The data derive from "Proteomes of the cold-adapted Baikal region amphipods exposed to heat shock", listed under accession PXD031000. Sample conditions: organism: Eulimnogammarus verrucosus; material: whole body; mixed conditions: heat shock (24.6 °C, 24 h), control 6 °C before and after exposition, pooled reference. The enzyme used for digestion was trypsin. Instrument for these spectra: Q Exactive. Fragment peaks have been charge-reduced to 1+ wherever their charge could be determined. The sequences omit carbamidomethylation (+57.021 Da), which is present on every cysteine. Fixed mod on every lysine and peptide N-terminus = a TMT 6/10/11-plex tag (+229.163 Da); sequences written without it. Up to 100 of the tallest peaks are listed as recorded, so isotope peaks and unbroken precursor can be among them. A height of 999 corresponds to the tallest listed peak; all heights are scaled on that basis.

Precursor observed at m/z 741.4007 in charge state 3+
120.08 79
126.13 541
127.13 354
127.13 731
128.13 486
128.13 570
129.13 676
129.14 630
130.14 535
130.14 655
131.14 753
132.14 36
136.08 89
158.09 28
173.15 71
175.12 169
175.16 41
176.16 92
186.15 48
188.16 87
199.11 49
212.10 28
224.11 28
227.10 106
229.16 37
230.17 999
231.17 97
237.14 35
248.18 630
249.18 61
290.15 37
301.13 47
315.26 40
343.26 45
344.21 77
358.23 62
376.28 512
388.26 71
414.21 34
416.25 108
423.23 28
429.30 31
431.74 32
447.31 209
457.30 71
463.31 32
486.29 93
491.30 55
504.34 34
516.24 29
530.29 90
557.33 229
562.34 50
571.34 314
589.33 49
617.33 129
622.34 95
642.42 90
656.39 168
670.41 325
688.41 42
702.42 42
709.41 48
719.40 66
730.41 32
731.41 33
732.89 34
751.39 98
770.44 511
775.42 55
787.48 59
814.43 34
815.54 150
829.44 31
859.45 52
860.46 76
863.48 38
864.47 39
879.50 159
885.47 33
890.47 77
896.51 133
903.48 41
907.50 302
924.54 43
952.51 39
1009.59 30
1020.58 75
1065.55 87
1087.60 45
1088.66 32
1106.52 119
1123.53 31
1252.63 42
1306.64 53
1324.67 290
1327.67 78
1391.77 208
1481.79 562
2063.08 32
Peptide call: NLNVPELTQQM[Oxidation]FDAK
Posterior probability: 0.99
PTMs: oxidation on M11; Elemental formula: C92[13C]8H162N22[15N]2O30S; Theoretical neutral mass: 2221.1818 Da; Error: -0.7 ppm; Share of listed intensity explained: 57%; Precursor neutral mass: 2221.180 Da; Order not shown by the fragments: P5-E6, T8-M11
Fragment ions: 230.17 = intact tag | 131.14 = reporter ion | 127.13 = reporter ion | 129.13 = reporter ion | 130.14 = reporter ion | 129.14 = reporter ion | 128.13 = reporter ion | 126.13 = reporter ion | 130.14 = reporter ion | 376.28 = y1 | 128.13 = reporter ion | 127.13 = reporter ion | 670.41 = b4 | 571.34 = b3 | 447.31 = y2 | 896.51 = b6 | 231.17 = intact tag iso1 | 642.42 = a4 | 120.08 = F immonium | 344.21 = b1 | 457.30 = b2 | 562.34 = y3 | 709.41 = y4 | 132.14 = reporter ion iso1 | 429.30 = a2 | 1009.59 = b7